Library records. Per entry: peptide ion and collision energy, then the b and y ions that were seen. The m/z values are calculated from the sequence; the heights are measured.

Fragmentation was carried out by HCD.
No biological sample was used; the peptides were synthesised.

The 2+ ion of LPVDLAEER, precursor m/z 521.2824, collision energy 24
175.119 2 y(1)
211.144 12 b(2)
304.162 6 y(2)
310.213 5 b(3)
416.214 2 y(7) 2+
425.239 6 b(4)
433.204 3 y(3)
464.740 100 y(8) 2+
504.241 10 y(4)
538.324 3 b(5)
609.361 1 b(6)
617.325 8 y(5)
732.352 24 y(6)
738.403 3 b(7)
831.421 26 y(7)
867.446 1 b(8)
928.473 11 y(8)

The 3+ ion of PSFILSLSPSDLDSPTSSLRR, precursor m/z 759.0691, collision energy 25
175.119 4 y(1)
185.092 18 b(2)
332.160 40 b(3)
445.245 38 b(4)
452.254 18 y(8) 2+
509.767 1 y(9) 2+
531.336 3 y(4)
558.329 22 b(5)
566.309 12 y(10) 2+
645.361 9 b(6)
667.339 2 y(12) 2+
715.865 31 y(13) 2+
758.445 3 b(7)
815.923 39 y(15) 2+
845.477 4 b(8)
859.439 100 y(16) 2+
903.501 6 y(8)
915.981 87 y(17) 2+
972.523 23 y(18) 2+
1046.058 18 y(19) 2+
1089.574 12 y(20) 2+
1131.612 2 y(10)
1372.699 1 b(13)

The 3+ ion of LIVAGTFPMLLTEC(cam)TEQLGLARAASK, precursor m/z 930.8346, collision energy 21
227.175 91 b(2)
326.244 50 b(3)
376.219 11 y(4)
397.281 29 b(4)
454.302 11 b(5)
555.350 10 b(6)
603.357 3 y(6)
702.419 12 b(7)
817.912 3 y(15) 2+
874.454 4 y(16) 2+
930.512 35 b(9)
930.996 32 y(17) 2+
996.516 2 y(18) 2+
1045.043 100 y(19) 2+
1118.577 34 y(20) 2+
1169.101 24 y(21) 2+
1197.611 80 y(22) 2+
1233.130 80 y(23) 2+
1282.664 75 y(24) 2+

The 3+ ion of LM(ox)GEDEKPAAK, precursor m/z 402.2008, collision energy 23
147.113 9 y(1)
193.624 6 y(4) 2+
218.150 6 y(2)
257.671 4 y(5) 2+
261.127 16 b(2)
289.187 2 y(3)
318.148 2 b(3)
322.192 47 y(6) 2+
379.706 8 y(7) 2+
386.240 49 y(4)
410.181 1 b(7) 2+
444.227 3 y(8) 2+
447.191 3 b(4)
472.738 100 y(9) 2+
494.226 1 b(9) 2+
514.335 4 y(5)
529.745 5 b(10) 2+
546.255 97 y(10) 2+
562.218 26 b(5)
643.377 4 y(6)
691.260 3 b(6)
758.404 8 y(7)
819.355 1 b(7)
887.447 1 y(8)
944.468 1 y(9)